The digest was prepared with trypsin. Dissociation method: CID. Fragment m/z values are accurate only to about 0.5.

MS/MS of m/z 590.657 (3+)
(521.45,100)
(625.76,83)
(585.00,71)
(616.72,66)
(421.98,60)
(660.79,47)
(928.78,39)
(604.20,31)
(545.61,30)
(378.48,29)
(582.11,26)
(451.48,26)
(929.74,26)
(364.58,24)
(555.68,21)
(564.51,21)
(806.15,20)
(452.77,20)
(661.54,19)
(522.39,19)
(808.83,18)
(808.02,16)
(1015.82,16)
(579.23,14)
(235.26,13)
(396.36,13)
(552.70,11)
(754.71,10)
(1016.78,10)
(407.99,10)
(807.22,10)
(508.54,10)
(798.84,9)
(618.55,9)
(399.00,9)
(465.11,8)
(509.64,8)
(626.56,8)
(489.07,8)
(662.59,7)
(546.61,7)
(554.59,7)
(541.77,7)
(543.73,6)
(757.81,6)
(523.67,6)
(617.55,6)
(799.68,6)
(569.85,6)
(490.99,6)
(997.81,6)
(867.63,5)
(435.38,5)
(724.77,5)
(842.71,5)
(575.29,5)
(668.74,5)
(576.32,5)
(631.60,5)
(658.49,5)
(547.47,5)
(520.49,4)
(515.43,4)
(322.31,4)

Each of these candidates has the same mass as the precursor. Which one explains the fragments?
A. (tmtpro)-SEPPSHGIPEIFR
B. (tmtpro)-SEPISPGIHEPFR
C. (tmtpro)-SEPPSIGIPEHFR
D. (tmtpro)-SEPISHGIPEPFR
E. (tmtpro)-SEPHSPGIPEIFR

Candidate E. For the b and y ions, the match counts are 13 for A, 8 for B, 7 for C, 9 for D and 20 for E.

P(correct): 0.99
Peak identities: b2 (521.45), y11(2+) (625.76), precursor-H2O(3+) (585.00), b5(2+) (421.98), y8 (928.78), b9(2+) (604.20), b4(2+) (378.48), y8+i (929.74), b8(2+) (555.68), y4 (564.51), y5 (661.54), b2+i (522.39), y9 (1015.82), y9+i (1016.78), y9(2+) (508.54), b12(2+) (798.84), b3 (618.55), y8(2+) (465.11), y5+i (662.59), y3 (435.38), b5 (842.71), b10(2+) (668.74), y2 (322.31)